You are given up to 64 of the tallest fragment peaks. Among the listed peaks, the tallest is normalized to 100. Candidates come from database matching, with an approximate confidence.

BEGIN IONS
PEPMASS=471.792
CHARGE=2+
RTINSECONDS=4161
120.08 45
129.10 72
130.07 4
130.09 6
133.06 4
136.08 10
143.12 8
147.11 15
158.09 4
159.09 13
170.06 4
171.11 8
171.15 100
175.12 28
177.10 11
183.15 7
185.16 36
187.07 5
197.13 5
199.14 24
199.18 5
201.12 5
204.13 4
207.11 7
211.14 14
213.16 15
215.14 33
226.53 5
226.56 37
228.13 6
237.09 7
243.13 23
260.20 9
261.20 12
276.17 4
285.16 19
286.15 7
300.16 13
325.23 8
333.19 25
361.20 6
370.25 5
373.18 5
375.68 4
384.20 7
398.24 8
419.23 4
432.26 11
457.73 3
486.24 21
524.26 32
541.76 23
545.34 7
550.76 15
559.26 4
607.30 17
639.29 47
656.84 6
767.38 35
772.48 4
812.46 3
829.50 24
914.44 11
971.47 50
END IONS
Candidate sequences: {"IGNLIVWK": "90%"}
Mods: none
Elemental formula: C46H75N11O10
Bonds covered: 7 of 7
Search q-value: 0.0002
Protein: Peptidase family protein (Ferpe_1936, H9UEP2)
Residues: 42-49
Precursor neutral mass: 941.569 Da
Order taken from the database: none
Peaks accounted for:
y1 +K: 147.11
y2 +W: 333.19
y3 +V: 432.26
y4 +I: 545.34
y6 +NL: 772.48
y7 +G: 829.50
b2 +IG: 171.11
b3 +N: 285.16
b4 +L: 398.24
y1-H2O: 129.10
y1-NH3: 130.09
y7-NH3: 812.46
a2: 143.12
a4: 370.25
Imm-W: 159.09
Further peaks fit a co-eluting peptide: VVLEGFKDYWR, charge 3, m/z 471.25; its peaks: y1 175.12, b2 199.14, y2 361.20, y3 524.26, y4 639.29, y5 767.38, y7 971.47

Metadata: The biological source of the sample is Fervidobacterium pennivorans DSM 9078. The sample: strain: DSM 9078; genome: CP003260. The digesting enzyme was trypsin. MS/MS acquired on Orbitrap Exploris 480.